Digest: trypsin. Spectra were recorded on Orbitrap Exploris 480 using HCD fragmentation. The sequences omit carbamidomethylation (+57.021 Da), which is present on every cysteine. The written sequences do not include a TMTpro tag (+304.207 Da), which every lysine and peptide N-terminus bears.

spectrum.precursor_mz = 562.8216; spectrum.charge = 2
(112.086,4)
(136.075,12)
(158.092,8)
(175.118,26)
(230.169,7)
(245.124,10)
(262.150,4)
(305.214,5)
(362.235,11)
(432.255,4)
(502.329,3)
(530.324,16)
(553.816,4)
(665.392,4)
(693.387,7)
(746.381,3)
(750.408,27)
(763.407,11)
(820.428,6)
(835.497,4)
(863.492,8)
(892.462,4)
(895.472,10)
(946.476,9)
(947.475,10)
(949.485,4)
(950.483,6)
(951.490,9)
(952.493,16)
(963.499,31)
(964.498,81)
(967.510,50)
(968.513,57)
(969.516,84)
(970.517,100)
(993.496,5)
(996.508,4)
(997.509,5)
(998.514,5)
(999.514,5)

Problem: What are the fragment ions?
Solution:
y1 +R: 175.12
y2 +S: 262.15
y4 +GL: 432.26
y7 +PAY: 763.41
b1 +G: 362.24
b3 +PA: 530.32
b4 +Y: 693.39
b5 +G: 750.41
b6 +L: 863.49
y1-NH3: 158.09
y2-NH3: 245.12
y7-NH3: 746.38
a3: 502.33
a4: 665.39
a6: 835.50
parent-H2O++: 553.82
imm. R-NH3: 112.09
imm. Y: 136.08
intact tag: 305.21

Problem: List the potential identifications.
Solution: GPAYGLSR, high

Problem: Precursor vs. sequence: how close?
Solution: The computed m/z is 562.8228; the error is therefore -2.1 ppm.

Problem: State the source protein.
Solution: Transgelin-2 (TAGLN2, P37802), residues 5 to 12.